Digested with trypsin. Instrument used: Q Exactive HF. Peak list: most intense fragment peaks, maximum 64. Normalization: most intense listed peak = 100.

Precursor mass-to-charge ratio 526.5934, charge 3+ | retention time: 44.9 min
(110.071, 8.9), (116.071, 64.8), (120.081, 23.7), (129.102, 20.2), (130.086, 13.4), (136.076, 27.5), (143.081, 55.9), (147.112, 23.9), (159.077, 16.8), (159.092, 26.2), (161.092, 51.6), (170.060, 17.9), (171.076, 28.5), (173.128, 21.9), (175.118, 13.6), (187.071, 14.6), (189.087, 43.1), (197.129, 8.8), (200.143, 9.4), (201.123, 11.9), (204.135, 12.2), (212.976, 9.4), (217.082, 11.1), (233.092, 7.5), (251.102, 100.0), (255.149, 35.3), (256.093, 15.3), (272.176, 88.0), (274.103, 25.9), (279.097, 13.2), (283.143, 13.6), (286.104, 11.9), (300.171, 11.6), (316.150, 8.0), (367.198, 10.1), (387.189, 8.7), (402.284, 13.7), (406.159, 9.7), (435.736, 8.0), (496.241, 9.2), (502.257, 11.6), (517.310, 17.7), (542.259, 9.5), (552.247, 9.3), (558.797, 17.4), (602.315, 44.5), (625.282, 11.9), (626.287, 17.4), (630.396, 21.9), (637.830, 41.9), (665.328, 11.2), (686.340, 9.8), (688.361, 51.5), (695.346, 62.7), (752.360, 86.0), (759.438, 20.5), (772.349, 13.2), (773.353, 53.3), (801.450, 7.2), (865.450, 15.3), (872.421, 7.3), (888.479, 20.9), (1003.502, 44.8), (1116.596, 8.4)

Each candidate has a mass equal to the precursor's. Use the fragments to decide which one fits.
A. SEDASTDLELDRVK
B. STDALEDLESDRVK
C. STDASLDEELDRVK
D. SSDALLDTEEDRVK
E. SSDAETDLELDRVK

C: STDASLDEELDRVK.

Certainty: high
Assigned peaks: 147.112 = y1+ +K, 402.284 = y3+ +RV, 517.310 = y4+ +D, 630.396 = y5+ +L, 759.438 = y6+ +E, 888.479 = y7+ +E, 1003.502 = y8+ +D, 502.257 = y8++, 1116.596 = y9+ +L, 558.797 = y9++, 602.315 = y10++ +S, 637.830 = y11++ +A, 695.346 = y12++ +D, 189.087 = b2+ +ST, 129.102 = y1-H2O+, 130.086 = y1-NH3+, 435.736 = y7-H2O++, 686.340 = y12-H2O++, 171.076 = b2-H2O+, 286.104 = b3-H2O+, 161.092 = a2+, 256.093 = int. DAS-H2O, 274.103 = int. DAS, 316.150 = int. SLD, 387.189 = int. DASL
Probable co-eluting peptide: DYFEEYGK [z=2] - 204.135 = y2+, 279.097 = b2+, 367.198 = y3+, 496.241 = y4+, 625.282 = y5+, 772.349 = y6+